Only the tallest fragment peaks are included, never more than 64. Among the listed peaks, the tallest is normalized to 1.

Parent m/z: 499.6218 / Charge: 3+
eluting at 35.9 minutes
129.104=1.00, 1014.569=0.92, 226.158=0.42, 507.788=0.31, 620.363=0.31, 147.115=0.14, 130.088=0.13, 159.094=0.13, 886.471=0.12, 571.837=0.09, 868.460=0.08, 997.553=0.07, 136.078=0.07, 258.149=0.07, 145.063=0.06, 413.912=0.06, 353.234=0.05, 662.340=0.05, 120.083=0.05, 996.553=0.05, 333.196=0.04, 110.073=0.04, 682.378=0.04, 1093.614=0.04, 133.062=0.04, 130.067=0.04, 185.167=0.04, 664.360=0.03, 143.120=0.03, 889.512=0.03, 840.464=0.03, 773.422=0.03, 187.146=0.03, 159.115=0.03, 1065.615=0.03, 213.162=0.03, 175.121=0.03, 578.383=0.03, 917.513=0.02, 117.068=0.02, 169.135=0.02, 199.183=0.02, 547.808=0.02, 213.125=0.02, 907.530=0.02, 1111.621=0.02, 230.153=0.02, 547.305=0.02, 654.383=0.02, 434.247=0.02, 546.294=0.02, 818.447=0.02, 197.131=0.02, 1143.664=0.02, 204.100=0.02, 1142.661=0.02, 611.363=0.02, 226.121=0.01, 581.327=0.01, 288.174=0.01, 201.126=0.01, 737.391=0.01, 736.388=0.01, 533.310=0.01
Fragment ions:
117.068,a2
129.104,y1-H2O
130.088,y1-NH3
145.063,b2
147.115,y1
159.094,imm W
169.135,int PV-CO
197.131,int PV
226.158,int PK
230.153,a3
258.149,b3
333.196,y2
353.234,int PVR
413.912,y10+++
434.247,y3
507.788,y8++
571.837,y9++
578.383,int PKPVR
581.327,int PVRPM
611.363,y10-H2O++
620.363,y10++
662.340,y5
682.378,int PVRPMT
818.447,y6
917.513,y7
996.553,y8-H2O
997.553,y8-NH3
1014.569,y8
1142.661,y9
1143.664,y9 13C
Assignment: SGIPKPVRPMTWK
ID confidence: high, 99%
PTMs: none; Elemental formula: C69H113N19O16S; Error: +6.8 ppm; Explained intensity: 80%; From protein: TBC1 domain family member 22A (TBC1D22A, Q8WUA7); Protein positions: 221-233; Species: Homo sapiens; Measured neutral mass: 1495.844 Da; Order not fixed by the main ion series: S1-G2, P9-M10

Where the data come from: Taxon: Homo sapiens. Peptides were fragmented with HCD.